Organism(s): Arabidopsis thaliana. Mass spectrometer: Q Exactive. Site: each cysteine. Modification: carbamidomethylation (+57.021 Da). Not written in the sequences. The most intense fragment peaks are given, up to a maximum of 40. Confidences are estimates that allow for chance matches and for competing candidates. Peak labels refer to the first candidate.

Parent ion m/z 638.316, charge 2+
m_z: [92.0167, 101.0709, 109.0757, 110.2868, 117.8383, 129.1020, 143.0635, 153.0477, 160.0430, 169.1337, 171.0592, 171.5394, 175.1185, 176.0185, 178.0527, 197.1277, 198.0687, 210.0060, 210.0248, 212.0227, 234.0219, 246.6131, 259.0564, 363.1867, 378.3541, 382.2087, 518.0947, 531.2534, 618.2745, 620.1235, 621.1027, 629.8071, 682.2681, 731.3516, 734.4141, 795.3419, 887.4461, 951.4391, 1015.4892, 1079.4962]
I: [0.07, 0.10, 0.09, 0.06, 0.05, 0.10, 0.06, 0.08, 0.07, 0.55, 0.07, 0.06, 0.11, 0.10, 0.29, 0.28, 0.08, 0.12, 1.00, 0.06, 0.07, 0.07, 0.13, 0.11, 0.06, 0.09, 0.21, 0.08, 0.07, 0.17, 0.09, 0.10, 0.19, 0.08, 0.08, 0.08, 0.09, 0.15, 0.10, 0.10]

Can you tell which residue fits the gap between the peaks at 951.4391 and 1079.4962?
Between the peaks lies a gap of 128.0571, matching glutamine (Q), for which the residue mass is 128.0586.

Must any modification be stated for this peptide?
Yes, it carries oxidation on M8.

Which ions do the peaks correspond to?
363.1867  y3
682.2681  y6
795.3419  y7
951.4391  y9
1079.4962  y10
197.1277  b2
382.2087  b4
129.1020  y1-H2O
618.2745  y6-CH4SO
731.3516  y7-CH4SO
887.4461  y9-CH4SO
1015.4892  y10-CH4SO
531.2534  y10-H2O++
734.4141  b8-CH4SO
169.1337  a2
629.8071  prec-NH3++
101.0709  imm(Q)

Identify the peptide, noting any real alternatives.
  PVQGVLGM[Oxidation]DSEK 99%